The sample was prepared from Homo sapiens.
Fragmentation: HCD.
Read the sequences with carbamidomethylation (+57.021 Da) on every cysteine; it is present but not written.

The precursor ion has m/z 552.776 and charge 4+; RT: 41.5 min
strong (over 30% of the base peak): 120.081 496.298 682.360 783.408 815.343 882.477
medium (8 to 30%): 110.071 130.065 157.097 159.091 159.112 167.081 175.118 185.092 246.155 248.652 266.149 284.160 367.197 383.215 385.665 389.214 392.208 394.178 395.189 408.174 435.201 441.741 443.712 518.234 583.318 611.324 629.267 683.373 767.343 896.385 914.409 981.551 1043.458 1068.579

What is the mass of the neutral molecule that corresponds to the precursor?
2207.075 Da, obtained as 4 × (m/z − 1.00728).

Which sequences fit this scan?
FTDHQWVEPSVVTADLHAR 0.99

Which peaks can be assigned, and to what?
110.071 imm(H); 120.081 imm(F); 157.097 internal PS-CO; 159.091 imm(W); 167.081 internal PS-H2O; 175.118 y1; 185.092 internal PS; 246.155 y2; 248.652 y4 2+; 266.149 internal PSV-H2O; 284.160 internal PSV; 383.215 y3; 389.214 y11 3+; 392.208 y7 2+; 408.174 b6 2+; 441.741 y8 2+; 496.298 y4; 583.318 y11 2+; 611.324 y5; 629.267 b5; 682.360 y6; 783.408 y7; 815.343 b6; 882.477 y8; 914.409 b7; 981.551 y9; 1043.458 b8; 1068.579 y10